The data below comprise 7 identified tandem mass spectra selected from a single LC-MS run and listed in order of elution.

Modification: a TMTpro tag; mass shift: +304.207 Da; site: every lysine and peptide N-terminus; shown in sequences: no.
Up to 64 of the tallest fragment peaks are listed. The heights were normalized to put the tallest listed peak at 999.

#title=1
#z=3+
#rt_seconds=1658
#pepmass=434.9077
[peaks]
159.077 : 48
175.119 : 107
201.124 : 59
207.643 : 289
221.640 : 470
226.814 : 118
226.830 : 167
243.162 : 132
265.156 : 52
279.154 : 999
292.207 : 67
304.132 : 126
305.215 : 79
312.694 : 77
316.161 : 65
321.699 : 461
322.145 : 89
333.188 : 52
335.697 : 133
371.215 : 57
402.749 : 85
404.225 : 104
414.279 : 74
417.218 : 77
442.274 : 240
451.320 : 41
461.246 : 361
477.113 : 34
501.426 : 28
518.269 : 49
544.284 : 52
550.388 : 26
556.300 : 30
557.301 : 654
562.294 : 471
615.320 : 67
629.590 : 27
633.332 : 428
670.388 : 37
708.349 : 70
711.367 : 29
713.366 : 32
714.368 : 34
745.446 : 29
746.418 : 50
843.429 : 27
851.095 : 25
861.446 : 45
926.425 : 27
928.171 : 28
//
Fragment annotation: 175.119 (y1), 333.188 (y3), 404.225 (y4), 461.246 (y5), 562.294 (y6), 633.332 (y7), 746.418 (y8), 861.446 (y9), 442.274 (b1), 221.640 (b1++), 557.301 (b2), 279.154 (b2++), 670.388 (b3), 335.697 (b3++), 371.215 (b4++), 316.161 (y3-NH3), 544.284 (y6-H2O), 615.320 (y7-H2O), 843.429 (y9-H2O), 414.279 (a1), 159.077 (TG internal), 305.215 (cleaved tag)
Proposed peptide: HDIATGATGR
Match probability: 0.99
Runners-up: none close
Modified residues: only the fixed ones; Elemental formula: C48[13C]7H92N16[15N]2O18; Matched intensity: 67%; Bonds covered: 8 of 9; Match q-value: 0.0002; Precursor neutral mass: 1301.701 Da; Stretches of unproven order: T8-G9

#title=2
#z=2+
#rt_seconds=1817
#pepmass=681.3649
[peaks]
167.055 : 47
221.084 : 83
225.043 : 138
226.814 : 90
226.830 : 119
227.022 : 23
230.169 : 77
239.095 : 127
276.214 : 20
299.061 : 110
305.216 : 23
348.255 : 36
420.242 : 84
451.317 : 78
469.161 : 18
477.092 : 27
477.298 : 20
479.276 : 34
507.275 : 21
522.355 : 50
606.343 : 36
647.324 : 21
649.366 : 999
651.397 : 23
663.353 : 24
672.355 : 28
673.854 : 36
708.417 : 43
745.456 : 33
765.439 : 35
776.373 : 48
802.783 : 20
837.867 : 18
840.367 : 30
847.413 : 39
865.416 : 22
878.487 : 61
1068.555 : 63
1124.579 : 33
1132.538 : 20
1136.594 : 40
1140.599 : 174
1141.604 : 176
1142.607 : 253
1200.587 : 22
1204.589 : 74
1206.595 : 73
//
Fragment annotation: 451.317 (y1), 522.355 (y2), 651.397 (y3), 708.417 (y4), 420.242 (b1), 507.275 (b2), 840.367 (b5), 878.487 (y6-CH4SO), 776.373 (b5-CH4SO), 847.413 (b6-CH4SO), 479.276 (a2), 649.366 (p-CH4SO++), 672.355 (p-H2O++), 305.216 (cleaved tag)
Proposed peptide: DSM[+15.9949]GEAK
Match probability: 0.90
Runners-up: none close
Modified residues: oxidation on M3; Elemental formula: C44[13C]14H98N10[15N]4O20S; Matched intensity: 42%; Bonds covered: 6 of 6; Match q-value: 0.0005; Precursor neutral mass: 1360.715 Da; Stretches of unproven order: none

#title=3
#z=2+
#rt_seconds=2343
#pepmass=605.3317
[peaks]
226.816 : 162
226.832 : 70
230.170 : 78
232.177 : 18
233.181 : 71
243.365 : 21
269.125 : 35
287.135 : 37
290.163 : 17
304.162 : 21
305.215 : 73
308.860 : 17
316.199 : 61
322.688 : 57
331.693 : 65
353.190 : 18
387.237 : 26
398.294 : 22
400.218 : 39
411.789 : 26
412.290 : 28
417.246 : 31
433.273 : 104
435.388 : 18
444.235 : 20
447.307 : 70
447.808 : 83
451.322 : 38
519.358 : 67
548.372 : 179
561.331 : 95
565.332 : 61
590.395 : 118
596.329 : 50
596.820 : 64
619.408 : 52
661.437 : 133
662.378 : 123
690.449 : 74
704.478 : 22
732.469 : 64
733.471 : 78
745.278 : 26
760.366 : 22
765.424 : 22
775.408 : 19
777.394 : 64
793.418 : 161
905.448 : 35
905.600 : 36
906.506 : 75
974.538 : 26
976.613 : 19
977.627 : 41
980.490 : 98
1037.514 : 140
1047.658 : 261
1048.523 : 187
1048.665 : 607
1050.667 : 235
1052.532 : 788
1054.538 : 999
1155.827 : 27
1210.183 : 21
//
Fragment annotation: 304.162 (y2), 417.246 (y3), 777.394 (y6), 433.273 (b1), 561.331 (b2), 662.378 (b3), 793.418 (b4), 906.506 (b5), 287.135 (y2-NH3), 400.218 (y3-NH3), 760.366 (y6-NH3), 775.408 (b4-H2O), 765.424 (a4), 596.329 (p-H2O++), 596.820 (p-NH3++), 305.215 (cleaved tag)
Proposed peptide: QQTMLER
Match probability: 0.90
Runners-up: none close
Modified residues: only the fixed ones; Elemental formula: C44[13C]7H89N13[15N]2O16S; Matched intensity: 16%; Bonds covered: 5 of 6; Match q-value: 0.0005; Precursor neutral mass: 1208.649 Da; Stretches of unproven order: E6-R7

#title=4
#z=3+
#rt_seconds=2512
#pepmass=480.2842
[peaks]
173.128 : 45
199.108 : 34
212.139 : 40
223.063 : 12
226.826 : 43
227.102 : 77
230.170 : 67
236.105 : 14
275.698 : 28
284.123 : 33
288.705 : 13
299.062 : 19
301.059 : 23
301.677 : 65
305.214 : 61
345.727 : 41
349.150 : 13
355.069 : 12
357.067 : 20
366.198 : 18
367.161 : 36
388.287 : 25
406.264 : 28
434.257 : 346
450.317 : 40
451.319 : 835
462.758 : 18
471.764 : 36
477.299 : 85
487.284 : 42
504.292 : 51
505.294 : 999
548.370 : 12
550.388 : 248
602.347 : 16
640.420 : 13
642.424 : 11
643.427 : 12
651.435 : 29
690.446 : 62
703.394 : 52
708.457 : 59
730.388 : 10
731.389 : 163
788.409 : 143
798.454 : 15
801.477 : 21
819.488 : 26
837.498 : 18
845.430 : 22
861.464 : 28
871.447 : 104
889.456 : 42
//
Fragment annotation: 451.319 (y1), 550.388 (y2), 275.698 (y2++), 651.435 (y3), 708.457 (y4), 837.498 (y5), 434.257 (b1), 505.294 (b2), 602.347 (b3), 731.389 (b4), 788.409 (b5), 889.456 (b6), 690.446 (y4-H2O), 345.727 (y4-H2O++), 819.488 (y5-H2O), 487.284 (b2-H2O), 871.447 (b6-H2O), 406.264 (a1), 477.299 (a2), 703.394 (a4), 861.464 (a6), 199.108 (PE-CO internal), 227.102 (PE internal), 284.123 (PEG internal), 305.214 (cleaved tag)
Proposed peptide: EAPEGTVK
Match probability: 0.99
Runners-up: none close
Modified residues: only the fixed ones; Elemental formula: C51[13C]14H109N11[15N]4O20; Matched intensity: 83%; Bonds covered: 7 of 7; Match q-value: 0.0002; Precursor neutral mass: 1437.831 Da; Stretches of unproven order: none

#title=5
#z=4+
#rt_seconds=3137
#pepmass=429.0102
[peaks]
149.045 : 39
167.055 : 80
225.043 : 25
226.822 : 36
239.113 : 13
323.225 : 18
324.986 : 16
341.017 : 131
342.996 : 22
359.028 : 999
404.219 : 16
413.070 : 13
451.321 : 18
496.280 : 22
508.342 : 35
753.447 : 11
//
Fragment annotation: 451.321 (y1), 508.342 (y2), 404.219 (b4++), 496.280 (b6++)
Proposed peptide: THYTLALTGK
Match probability: 0.90
Runners-up: none close
Modified residues: only the fixed ones; Elemental formula: C66[13C]14H131N15[15N]4O21; Matched intensity: 6%; Bonds covered: 4 of 9; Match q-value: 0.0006; Precursor neutral mass: 1712.012 Da; Stretches of unproven order: T1-T4, L5-A6, L7-T8

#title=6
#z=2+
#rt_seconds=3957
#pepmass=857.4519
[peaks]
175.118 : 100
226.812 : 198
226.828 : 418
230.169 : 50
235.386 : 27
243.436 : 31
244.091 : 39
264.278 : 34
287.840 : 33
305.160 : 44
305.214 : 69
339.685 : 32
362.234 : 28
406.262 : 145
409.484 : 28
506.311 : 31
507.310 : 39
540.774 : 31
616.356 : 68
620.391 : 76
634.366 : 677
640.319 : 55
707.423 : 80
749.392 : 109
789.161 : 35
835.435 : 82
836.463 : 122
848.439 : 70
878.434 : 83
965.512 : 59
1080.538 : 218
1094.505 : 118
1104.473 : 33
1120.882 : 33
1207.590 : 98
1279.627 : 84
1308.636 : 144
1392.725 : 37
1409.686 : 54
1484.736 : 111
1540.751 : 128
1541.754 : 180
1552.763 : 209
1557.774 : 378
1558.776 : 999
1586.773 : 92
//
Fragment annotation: 175.118 (y1), 506.311 (y4), 634.366 (y5), 749.392 (y6), 878.434 (y7), 1094.505 (y9), 1207.590 (y10), 1308.636 (y11), 406.262 (b1), 507.310 (b2), 620.391 (b3), 707.423 (b4), 836.463 (b5), 965.512 (b6), 1080.538 (b7), 1279.627 (b9), 1392.725 (b10), 305.160 (y2-NH3), 848.439 (p-H2O++), 244.091 (DQ internal), 305.214 (cleaved tag)
Proposed peptide: TTLSEEDQALFR
Match probability: 0.99
Runners-up: none close
Modified residues: only the fixed ones; Elemental formula: C68[13C]7H121N17[15N]2O26; Matched intensity: 42%; Bonds covered: 11 of 11; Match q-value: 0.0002; Precursor neutral mass: 1712.889 Da; Stretches of unproven order: none

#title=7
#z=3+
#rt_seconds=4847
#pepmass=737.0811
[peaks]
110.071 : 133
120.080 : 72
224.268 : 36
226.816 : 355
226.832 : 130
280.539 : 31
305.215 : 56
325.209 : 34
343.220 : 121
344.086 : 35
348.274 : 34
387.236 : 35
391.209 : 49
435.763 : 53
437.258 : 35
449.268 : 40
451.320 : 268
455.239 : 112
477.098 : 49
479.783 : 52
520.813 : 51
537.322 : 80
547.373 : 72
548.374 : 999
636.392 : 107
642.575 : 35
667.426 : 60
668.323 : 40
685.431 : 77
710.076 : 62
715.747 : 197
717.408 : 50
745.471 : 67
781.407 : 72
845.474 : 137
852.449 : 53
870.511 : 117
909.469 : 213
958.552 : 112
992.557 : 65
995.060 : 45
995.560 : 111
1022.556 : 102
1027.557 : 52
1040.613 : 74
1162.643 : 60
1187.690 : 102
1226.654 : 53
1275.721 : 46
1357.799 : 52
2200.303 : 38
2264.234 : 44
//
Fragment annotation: 451.320 (y1), 548.374 (y2), 685.431 (y3), 343.220 (y3++), 870.511 (y5), 435.763 (y5++), 1040.613 (y7), 520.813 (y7++), 1187.690 (y8), 1357.799 (y10), 668.323 (b3), 781.407 (b4), 852.449 (b5), 909.469 (b6), 1022.556 (b7), 1226.654 (b9), 667.426 (y3-H2O), 717.408 (b4-CH4SO), 845.474 (b6-CH4SO), 958.552 (b7-CH4SO), 1162.643 (b9-CH4SO), 1275.721 (b10-CH4SO), 715.747 (p-CH4SO+++), 110.071 (immonium H), 120.080 (immonium F), 305.215 (cleaved tag)
Proposed peptide: M[+15.9949]DTLAGIFGIGQHPK
Match probability: 0.99
Runners-up: none close
Modified residues: oxidation on M1; Elemental formula: C87[13C]14H163N21[15N]4O27S; Matched intensity: 65%; Bonds covered: 11 of 14; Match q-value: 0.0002; Precursor neutral mass: 2208.221 Da; Stretches of unproven order: M1-T3, G11-Q12

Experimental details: Proteins were cut into peptides with trypsin. Tandem mass spectra were obtained on Orbitrap Fusion Lumos.